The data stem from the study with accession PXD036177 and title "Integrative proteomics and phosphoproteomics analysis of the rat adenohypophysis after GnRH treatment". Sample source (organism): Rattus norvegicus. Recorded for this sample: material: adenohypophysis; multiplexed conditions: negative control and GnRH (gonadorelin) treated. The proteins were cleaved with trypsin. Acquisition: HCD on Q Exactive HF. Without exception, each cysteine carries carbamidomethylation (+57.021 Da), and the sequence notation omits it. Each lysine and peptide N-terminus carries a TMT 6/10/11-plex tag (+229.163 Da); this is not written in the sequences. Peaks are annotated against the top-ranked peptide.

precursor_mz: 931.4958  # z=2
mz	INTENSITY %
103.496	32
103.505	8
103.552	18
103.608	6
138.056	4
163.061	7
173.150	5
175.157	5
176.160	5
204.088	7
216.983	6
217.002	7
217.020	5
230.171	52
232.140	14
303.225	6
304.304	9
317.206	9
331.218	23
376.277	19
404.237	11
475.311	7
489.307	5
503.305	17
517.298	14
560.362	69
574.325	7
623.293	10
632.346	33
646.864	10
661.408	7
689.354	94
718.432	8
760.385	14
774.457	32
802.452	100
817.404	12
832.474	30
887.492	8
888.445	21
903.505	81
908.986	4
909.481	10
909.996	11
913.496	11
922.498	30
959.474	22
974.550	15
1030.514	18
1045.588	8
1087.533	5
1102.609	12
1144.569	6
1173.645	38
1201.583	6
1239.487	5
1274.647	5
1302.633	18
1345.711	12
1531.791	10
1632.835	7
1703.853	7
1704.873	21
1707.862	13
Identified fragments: intact tag = 230.171; a1 = 303.225; b1 = 331.218; y1 = 376.277; a2 = 489.307; b2 = 517.298; y3 = 560.362; b3 = 574.325; y4 = 661.408; b4 = 689.354; y5 = 718.432; b5 = 760.385; b6 = 817.404; y7 = 832.474; b7 = 888.445; y8 = 903.505; p-H2O++ = 922.498; b8 = 959.474; y9 = 974.550; b9 = 1030.514; y10 = 1045.588; b10 = 1087.533; y11 = 1102.609; b11 = 1144.569; y12 = 1173.645; b12 = 1201.583; b13 = 1302.633; y15 = 1531.791
Top hit: TWGDAGAAAGGGTPSK
Chance of being right: 0.99
Not ruled out: n/a
Calculated monoisotopic mass: 1860.9736 Da; Precursor mass error: +1.9 ppm; Bonds covered: 14 of 15; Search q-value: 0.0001; From protein: cAMP-dependent protein kinase type II-beta regulatory subunit (Prkar2b, P12369); Location: 57-72; Order taken from the database: P14-S15